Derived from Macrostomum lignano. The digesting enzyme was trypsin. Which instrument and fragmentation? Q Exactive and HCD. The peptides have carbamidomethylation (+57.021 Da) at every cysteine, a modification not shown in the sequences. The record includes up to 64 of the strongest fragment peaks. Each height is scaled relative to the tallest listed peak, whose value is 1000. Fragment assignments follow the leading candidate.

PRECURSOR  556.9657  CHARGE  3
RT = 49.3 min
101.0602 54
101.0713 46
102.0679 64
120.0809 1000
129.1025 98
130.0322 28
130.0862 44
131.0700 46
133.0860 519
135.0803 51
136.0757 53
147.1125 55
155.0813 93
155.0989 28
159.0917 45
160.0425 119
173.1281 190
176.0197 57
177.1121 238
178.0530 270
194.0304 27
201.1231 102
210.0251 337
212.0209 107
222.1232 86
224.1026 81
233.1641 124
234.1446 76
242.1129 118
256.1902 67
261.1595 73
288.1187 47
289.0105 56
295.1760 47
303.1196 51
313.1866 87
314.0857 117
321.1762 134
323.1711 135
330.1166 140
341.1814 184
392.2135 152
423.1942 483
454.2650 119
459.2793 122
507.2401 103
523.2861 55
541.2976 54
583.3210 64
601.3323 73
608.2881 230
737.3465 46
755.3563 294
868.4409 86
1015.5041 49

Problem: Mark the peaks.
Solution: [(147.11, "y1"), (234.14, "y2"), (321.18, "y3"), (392.21, "y4"), (507.24, "y5"), (608.29, "y6"), (755.36, "y7"), (868.44, "y8"), (1015.50, "y9"), (201.12, "b2"), (541.30, "b6"), (129.10, "y1-H2O"), (130.09, "y1-NH3"), (737.35, "y7-H2O"), (523.29, "b6-H2O"), (173.13, "a2"), (224.10, "int(SPG-H2O)"), (242.11, "int(SPG)"), (288.12, "int(TDA)"), (341.18, "int(PGSV)"), (454.27, "int(PGSVI)"), (601.33, "int(PGSVIF)"), (120.08, "Imm-F")]

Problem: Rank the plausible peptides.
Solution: LSPGSVIFLFTDASSK [high, 99%]

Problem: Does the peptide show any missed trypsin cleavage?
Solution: The peptide contains none.

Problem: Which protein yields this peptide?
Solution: VWFA domain-containing protein (A0A1I8H6R5), residues 153 to 168; number of other genes with the same peptide: 10.